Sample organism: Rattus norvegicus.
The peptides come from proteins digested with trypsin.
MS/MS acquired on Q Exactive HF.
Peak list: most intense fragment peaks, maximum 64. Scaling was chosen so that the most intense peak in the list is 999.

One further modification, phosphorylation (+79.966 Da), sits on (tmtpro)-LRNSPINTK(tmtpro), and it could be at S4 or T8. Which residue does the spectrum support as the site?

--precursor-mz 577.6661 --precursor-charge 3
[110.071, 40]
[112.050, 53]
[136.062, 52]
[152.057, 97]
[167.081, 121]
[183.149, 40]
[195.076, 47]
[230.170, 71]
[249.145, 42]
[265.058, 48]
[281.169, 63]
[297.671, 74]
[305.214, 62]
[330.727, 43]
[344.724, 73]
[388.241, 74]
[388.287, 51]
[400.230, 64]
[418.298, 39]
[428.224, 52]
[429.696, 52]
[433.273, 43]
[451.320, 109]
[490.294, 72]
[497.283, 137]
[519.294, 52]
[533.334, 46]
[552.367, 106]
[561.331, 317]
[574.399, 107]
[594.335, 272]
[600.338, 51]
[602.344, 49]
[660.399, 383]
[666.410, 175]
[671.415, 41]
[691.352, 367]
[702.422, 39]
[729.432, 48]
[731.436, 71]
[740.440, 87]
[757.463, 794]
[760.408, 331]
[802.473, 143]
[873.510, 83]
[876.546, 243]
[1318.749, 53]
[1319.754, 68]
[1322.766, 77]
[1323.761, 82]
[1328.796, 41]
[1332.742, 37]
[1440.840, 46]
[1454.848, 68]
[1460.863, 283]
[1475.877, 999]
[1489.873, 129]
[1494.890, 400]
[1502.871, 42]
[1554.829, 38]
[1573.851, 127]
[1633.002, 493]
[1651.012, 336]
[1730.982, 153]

Putting the modification on S4 matches y2 at 552.367, y3 at 666.410 and y5 at 876.546; putting it on T8 does not. S4 is the modified position, so the peptide reads (tmtpro)-LRNS(ph)PINTK(tmtpro).

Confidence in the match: 0.99
Fragment assignments: {"451.320": "y1", "552.367": "y2", "666.410": "y3", "876.546": "y5", "418.298": "b1", "574.399": "b2", "344.724": "b3++", "428.224": "b4++", "671.415": "b3-NH3", "757.463": "b4-H3PO4", "1730.982": "parent", "305.214": "intact tag"}